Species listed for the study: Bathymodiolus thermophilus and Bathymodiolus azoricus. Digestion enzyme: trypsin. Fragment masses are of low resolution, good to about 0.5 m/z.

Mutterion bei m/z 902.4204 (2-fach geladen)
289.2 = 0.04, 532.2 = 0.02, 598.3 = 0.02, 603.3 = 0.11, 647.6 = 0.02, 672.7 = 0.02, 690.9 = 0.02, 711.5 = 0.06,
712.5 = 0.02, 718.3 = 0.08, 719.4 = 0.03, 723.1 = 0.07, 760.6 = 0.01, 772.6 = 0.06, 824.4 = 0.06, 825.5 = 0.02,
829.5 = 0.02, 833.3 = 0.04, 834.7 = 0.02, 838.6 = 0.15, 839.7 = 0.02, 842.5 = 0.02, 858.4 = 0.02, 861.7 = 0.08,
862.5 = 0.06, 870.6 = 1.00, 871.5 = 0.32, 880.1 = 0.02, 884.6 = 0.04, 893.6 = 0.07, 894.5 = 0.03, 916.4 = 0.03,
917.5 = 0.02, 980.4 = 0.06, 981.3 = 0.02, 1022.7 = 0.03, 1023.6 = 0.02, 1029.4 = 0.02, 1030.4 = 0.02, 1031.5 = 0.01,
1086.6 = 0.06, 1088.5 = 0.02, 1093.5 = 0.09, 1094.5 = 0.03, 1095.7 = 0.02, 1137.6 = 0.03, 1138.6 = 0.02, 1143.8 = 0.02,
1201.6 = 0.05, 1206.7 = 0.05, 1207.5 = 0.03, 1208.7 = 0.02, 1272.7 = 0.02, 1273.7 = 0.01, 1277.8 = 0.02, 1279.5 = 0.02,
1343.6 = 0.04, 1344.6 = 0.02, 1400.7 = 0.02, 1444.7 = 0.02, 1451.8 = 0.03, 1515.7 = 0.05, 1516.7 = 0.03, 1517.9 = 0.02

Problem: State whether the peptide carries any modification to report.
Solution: Yes. Modification(s): oxidation on M2 and oxidation on M8.

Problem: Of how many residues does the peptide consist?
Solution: Residue count: 15.

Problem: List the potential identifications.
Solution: IM(ox)VTHLLM(ox)DDAQDNR
Confidence: 99%

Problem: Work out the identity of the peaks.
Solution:
289.2	y(2)
532.2	y(4)
598.3	b(5)
603.3	y(5)
711.5	b(6)
712.5	b(6) iso1
718.3	y(6)
719.4	y(6) iso1
772.6	y(13)++
824.4	b(7)
825.5	b(7) iso1
833.3	y(7)
893.6	p-H2O++
980.4	y(8)
981.3	y(8) iso1
1086.6	b(9)
1093.5	y(9)
1094.5	y(9) iso1
1201.6	b(10)
1206.7	y(10)
1207.5	y(10) iso1
1343.6	y(11)
1344.6	y(11) iso1
1400.7	b(12)
1515.7	b(13)
1516.7	b(13) iso1

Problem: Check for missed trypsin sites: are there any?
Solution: None were missed.

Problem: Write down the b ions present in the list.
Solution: b5, b6, b7, b9, b10, b12 and b13.